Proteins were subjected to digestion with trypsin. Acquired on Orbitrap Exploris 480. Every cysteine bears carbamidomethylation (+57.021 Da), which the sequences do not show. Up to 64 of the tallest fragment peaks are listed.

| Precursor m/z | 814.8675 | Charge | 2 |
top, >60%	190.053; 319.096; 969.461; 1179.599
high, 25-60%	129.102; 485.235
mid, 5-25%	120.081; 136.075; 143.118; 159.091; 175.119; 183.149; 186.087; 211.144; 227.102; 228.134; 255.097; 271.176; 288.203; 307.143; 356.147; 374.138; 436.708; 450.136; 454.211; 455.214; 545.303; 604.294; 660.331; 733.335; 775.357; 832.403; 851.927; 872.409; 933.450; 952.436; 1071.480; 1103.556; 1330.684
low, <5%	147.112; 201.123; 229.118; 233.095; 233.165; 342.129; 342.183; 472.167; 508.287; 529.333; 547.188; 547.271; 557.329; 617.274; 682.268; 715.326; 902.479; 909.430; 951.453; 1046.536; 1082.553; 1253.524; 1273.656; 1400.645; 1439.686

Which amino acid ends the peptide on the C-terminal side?
R = arginine.

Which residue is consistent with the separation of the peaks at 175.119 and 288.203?
A difference of 113.084 is observed; it matches leucine or isoleucine (L/I), residue mass 113.084.

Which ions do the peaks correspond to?
* 175.119 = y_1+ +R
* 288.203 = y_2+ +L
* 545.303 = y_4+ +QE
* 660.331 = y_5+ +D
* 775.357 = y_6+ +D
* 872.409 = y_7+ +P
* 436.708 = y_7++
* 969.461 = y_8+ +P
* 485.235 = y_8++
* 1082.553 = y_9+ +L
* 1179.599 = y_10+ +P
* 1439.686 = y_12+ +EM
* 190.053 = b_1+ +[Acetyl]-M[Oxidation]
* 319.096 = b_2+ +E
* 450.136 = b_3+ +M
* 547.188 = b_4+ +P
* 271.176 = y_2-NH3+
* 951.453 = y_8-H2O+
* 952.436 = y_8-NH3+
* 255.097 = b_2-CH4SO+
* 183.149 = internal PL-CO
* 211.144 = internal PL
* 342.183 = internal MPL
* 682.268 = internal PPDDQE

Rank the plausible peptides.
[Acetyl]-M[Oxidation]EMPLPPDDQELR, 0.99
Another precursor seems to contribute: GAGIGGLGITVEGPSESK, charge 2, m/z 814.93; its peaks: y_1+ 147.112, b_3+ 186.087, y_5+ 547.271, y_6+ 604.294, y_7+ 733.335, y_8+ 832.403, y_9+ 933.450, y_10+ 1046.536, y_11+ 1103.556, y_13+ 1273.656, y_14+ 1330.684